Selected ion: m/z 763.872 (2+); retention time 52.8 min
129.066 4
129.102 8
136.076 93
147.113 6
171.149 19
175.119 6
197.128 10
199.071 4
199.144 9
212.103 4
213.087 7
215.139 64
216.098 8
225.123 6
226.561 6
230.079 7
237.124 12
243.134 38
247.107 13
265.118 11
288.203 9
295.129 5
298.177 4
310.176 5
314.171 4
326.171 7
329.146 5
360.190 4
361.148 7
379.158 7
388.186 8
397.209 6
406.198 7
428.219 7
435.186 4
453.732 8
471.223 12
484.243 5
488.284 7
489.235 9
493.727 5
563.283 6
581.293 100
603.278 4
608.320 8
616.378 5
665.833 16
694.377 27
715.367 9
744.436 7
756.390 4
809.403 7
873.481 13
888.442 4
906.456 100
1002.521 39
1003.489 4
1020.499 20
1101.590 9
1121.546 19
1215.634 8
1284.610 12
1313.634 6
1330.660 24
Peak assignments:
147.113 → y1
310.176 → y2
397.209 → y3
484.243 → y4
581.293 → y5
694.377 → y6
809.403 → y7
906.456 → y8
453.732 → y8^2+
1020.499 → y9
1121.546 → y10
1284.610 → y11
243.134 → b2
406.198 → b3
129.102 → y1-18
563.283 → y5-18
888.442 → y8-18
225.123 → b2-18
388.186 → b3-18
489.235 → b4-18
603.278 → b5-18
215.139 → a2
212.103 → internal NP
213.087 → internal PD
216.098 → internal TN
237.124 → internal YT-28
247.107 → internal YT-18
265.118 → internal YT
298.177 → internal IPS
326.171 → internal PDI
361.148 → internal YTN-18
379.158 → internal YTN
435.186 → internal PSSY
136.076 → immonium Y
Likeliest peptide: EIYTNPDIPSSYK 99%
Monoisotopic mass: 1525.7300 Da | Intensity explained: 70% | Cleavages seen: 11 of 12 | Protein: ABC-type dipeptide transport system, periplasmic component (Ferpe_1837, H9UEE5) | Protein's organism: Fervidobacterium pennivorans | Neutral mass: 1525.729 Da | Cleavage: one end was not made by the enzyme

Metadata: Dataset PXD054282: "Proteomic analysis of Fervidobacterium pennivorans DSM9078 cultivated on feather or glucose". Organism: Fervidobacterium pennivorans DSM 9078. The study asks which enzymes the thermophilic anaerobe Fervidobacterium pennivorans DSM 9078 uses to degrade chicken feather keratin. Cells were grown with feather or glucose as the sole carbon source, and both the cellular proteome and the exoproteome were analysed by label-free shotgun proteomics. Sample details: strain: DSM 9078; genome: CP003260. Protease: trypsin. The spectra were recorded on Orbitrap Exploris 480.